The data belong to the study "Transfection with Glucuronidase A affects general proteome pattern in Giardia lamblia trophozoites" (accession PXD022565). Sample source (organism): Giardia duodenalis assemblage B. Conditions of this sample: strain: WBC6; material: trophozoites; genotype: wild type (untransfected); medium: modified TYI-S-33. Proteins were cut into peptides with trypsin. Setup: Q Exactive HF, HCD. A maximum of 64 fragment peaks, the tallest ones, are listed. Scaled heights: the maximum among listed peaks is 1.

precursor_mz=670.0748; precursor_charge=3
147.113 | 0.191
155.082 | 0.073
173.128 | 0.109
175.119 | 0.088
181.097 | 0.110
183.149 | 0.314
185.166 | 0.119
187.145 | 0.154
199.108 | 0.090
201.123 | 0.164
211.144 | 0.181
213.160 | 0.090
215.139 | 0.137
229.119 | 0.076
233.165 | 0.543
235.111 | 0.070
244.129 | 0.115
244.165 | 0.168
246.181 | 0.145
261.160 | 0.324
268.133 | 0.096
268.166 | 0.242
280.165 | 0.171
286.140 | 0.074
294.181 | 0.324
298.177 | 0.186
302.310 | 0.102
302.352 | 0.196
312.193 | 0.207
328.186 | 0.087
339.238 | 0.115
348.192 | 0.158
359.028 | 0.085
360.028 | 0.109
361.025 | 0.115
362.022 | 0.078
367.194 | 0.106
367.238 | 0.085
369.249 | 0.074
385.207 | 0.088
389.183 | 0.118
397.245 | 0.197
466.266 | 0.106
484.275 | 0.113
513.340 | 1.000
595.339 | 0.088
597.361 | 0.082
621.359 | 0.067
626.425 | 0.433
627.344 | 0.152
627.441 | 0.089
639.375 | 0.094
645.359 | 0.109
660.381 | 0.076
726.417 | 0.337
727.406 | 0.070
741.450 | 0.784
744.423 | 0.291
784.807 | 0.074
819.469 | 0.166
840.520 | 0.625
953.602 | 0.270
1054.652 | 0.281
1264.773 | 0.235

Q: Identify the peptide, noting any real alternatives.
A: LFSPTVVPLTLVDLPGLVK (99%)

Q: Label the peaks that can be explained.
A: 147.113 [y1], 246.181 [y2], 513.340 [y5], 626.425 [y6], 741.450 [y7], 840.520 [y8], 953.602 [y9], 1054.652 [y10], 1264.773 [y12], 261.160 [b2], 348.192 [b3], 645.359 [b6], 744.423 [b7], 627.344 [b6-H2O], 726.417 [b7-H2O], 233.165 [a2], 155.082 [internal PG], 173.128 [internal TV-CO], 181.097 [internal PT-H2O], 183.149 [internal PL-CO], 185.166 [internal LV-CO], 187.145 [internal LT-CO], 199.108 [internal PT], 201.123 [internal TV], 211.144 [internal PL], 213.160 [internal LV], 215.139 [internal LT], 229.119 [internal DL], 268.166 [internal LPG], 280.165 [internal PTV-H2O], 286.140 [internal SPT], 294.181 [internal PLT-H2O], 298.177 [internal PTV], 312.193 [internal PLT], 328.186 [internal LVD], 385.207 [internal SPTV], 397.245 [internal PTVV], 639.375 [internal PLTLVD]

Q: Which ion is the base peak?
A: It is y5 at m/z 513.340: the last 5 residues (PGLVK), charge 1+.

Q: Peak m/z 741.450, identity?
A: The peak at m/z 741.450 is assigned to y7, which represents the last 7 residues (DLPGLVK), charge 1+.

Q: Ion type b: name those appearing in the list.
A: b2, b3, b6 and b7.